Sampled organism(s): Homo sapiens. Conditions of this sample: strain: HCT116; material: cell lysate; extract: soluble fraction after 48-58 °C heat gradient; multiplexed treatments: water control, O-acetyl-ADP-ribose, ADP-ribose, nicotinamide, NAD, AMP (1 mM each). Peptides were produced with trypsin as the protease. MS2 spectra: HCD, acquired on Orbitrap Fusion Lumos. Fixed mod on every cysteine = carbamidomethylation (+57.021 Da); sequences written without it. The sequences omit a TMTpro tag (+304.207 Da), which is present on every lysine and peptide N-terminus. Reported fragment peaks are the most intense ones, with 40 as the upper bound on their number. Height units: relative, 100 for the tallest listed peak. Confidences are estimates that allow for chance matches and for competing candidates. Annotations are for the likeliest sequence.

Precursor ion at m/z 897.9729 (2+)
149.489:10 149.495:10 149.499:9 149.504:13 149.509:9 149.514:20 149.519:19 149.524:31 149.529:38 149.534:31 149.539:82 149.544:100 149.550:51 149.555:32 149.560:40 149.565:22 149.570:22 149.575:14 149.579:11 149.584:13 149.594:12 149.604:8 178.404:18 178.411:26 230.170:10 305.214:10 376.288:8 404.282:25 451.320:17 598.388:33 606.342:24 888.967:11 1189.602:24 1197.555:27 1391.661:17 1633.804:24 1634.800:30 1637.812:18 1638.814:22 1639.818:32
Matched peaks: 451.320 = y1; 598.388 = y2; 1189.602 = y9; 1391.661 = y11; 404.282 = b1; 606.342 = b3; 1197.555 = b10; 376.288 = a1; 888.967 = precursor-H2O++; 305.214 = whole tag
Top hit: VSDGGSSSTDFK
Estimated confidence: strong, 90%
Mods: only the fixed ones
Molecular formula: C64[13C]14H125N15[15N]4O28
Intensity explained: 20%
Backbone bonds with an ion: 4 of 11
Protein match: E3 ubiquitin-protein ligase HUWE1 (HUWE1, Q7Z6Z7)
Precursor neutral mass: 1793.931 Da
Order taken from the database: S2-D3, G4-D10